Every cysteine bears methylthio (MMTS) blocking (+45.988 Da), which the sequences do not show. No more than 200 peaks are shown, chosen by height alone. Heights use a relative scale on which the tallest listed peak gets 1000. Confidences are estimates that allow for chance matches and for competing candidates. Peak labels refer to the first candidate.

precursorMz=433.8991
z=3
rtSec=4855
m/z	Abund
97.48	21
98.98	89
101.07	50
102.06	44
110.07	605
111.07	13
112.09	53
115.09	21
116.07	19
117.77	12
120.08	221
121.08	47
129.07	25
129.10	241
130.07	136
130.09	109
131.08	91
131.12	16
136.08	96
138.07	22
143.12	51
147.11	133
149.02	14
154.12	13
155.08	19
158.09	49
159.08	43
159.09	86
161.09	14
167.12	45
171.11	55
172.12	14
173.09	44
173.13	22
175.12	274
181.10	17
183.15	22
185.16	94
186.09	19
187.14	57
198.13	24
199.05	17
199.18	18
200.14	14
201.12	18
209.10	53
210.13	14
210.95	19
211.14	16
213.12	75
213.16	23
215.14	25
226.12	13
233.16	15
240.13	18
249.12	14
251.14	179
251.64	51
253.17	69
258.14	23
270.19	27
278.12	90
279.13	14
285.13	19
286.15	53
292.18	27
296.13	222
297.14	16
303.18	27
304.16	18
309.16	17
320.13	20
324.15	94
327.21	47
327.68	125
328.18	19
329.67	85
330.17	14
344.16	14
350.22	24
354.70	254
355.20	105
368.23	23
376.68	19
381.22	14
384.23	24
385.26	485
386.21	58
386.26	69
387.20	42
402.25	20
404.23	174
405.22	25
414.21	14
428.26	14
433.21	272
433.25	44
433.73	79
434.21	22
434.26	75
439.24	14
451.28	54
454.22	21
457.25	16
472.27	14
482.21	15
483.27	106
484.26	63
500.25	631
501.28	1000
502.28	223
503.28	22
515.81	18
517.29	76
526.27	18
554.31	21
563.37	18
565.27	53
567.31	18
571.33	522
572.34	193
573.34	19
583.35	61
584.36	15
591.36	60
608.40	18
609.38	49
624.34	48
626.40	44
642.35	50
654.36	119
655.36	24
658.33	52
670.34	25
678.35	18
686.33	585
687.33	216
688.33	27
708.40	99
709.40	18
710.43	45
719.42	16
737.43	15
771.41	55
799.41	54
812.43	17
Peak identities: y_1 = 175.12, y_2 = 303.18, y_3 = 404.23, y_4 = 501.28, y_4^2+ = 251.14, b_2 = 270.19, b_4 = 500.25, b_5 = 686.33, b_6 = 799.41, y_1-17 = 158.09, y_3-17 = 387.20, y_4-18 = 483.27, y_4-17 = 484.26, b_2-17 = 253.17, a_5 = 658.33, a_6 = 771.41, imm. Q = 101.07, imm. R-17 = 112.09, imm. W = 159.09, y_4^2+ isotope = 251.64, y_4 isotope = 502.28, y_4 2nd isotope = 503.28, b_5 isotope = 687.33, b_5 2nd isotope = 688.33
Leading candidate: IRDDWIPTQR (prob. 0.99)
PTMs: none | Bond coverage: 7 of 9 | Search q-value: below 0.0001 | Protein match: Ribosome quality control complex subunit 1 (RQC1, Q05468) | Organism: Saccharomyces cerevisiae | Neutral mass: 1298.675 Da | Stretches of unproven order: I1-R2

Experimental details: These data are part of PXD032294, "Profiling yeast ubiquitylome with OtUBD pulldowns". Sample species: Saccharomyces cerevisiae. Recorded for this sample: material: whole cell lysate, affinity pulldown eluate; medium: YPD; time: mid-exponential phase. The peptides come from proteins digested with trypsin. Spectra were acquired on Q Exactive.